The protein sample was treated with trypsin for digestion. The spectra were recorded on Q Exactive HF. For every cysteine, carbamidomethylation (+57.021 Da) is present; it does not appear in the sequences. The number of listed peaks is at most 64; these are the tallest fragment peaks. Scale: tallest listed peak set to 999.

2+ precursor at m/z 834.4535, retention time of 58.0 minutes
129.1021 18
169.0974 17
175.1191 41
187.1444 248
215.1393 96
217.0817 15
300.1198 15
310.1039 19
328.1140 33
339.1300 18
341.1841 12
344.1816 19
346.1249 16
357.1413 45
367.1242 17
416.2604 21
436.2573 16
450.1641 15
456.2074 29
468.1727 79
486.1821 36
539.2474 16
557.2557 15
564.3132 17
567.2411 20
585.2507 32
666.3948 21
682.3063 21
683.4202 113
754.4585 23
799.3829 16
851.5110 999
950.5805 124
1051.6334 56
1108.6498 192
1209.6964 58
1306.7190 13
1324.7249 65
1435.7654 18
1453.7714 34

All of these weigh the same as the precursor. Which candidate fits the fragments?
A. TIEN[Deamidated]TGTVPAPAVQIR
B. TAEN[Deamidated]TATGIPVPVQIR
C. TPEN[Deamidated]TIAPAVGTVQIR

Select A (TIEN[Deamidated]TGTVPAPAVQIR).

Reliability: 99%
Peak assignments: [(175.12, "y1"), (416.26, "y3"), (683.42, "y6"), (754.46, "y7"), (851.51, "y8"), (950.58, "y9"), (1051.63, "y10"), (1108.65, "y11"), (1209.70, "y12"), (1324.72, "y13"), (1453.77, "y14"), (215.14, "b2"), (344.18, "b3"), (666.39, "y6-NH3"), (1306.72, "y13-H2O"), (1435.77, "y14-H2O"), (799.38, "b8-H2O"), (187.14, "a2"), (169.10, "int. PA"), (217.08, "int. N[Deamidated]T"), (328.11, "int. EN[Deamidated]T-H2O"), (346.12, "int. EN[Deamidated]T"), (436.26, "int. PAPAV"), (564.31, "int. PAPAVQ")]